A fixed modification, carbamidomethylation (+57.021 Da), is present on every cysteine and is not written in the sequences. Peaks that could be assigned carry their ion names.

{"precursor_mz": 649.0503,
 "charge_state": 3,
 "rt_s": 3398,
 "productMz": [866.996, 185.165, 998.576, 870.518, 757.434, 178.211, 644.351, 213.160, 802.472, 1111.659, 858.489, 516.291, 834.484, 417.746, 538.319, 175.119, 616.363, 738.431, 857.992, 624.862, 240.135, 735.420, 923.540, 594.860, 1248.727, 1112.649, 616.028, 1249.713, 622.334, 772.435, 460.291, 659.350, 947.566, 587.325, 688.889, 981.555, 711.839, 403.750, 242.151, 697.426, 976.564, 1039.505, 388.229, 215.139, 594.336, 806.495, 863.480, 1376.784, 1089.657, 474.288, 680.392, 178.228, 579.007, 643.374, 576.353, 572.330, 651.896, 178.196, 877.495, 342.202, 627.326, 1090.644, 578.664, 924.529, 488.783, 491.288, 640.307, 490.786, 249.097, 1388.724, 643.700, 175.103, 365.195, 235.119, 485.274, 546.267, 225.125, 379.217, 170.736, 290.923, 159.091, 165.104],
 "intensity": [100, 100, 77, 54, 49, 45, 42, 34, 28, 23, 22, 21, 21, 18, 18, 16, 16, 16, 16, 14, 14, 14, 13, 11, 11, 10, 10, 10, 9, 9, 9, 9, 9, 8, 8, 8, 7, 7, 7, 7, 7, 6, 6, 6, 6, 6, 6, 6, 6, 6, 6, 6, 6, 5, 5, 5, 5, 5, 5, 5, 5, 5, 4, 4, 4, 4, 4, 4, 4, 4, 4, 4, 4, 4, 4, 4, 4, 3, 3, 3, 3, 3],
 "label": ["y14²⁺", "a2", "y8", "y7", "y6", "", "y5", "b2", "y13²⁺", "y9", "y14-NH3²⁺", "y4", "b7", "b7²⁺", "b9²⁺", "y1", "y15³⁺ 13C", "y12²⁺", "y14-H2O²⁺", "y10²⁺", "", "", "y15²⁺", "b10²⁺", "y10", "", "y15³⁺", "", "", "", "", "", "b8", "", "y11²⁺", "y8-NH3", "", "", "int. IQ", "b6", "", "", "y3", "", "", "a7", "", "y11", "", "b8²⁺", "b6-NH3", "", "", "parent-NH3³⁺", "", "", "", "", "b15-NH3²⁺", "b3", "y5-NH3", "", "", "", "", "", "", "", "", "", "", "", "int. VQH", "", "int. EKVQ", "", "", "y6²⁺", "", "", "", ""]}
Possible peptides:
1) VIEKVQHIQLLQQNVR	0.99
Formula: C86H149N27O24; Mass error: +1.1 ppm; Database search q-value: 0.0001; Measured neutral mass: 1944.129 Da

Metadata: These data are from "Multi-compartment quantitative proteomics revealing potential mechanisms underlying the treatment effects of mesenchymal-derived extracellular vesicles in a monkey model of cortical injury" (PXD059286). Taxonomy: Macaca mulatta. Sample details: material: depleted plasma; health: cortical injury of primary motor cortex; time: 14 days after injury (before second infusion). Enzyme: trypsin. Precursors were fragmented using HCD; instrument: Orbitrap Fusion Lumos.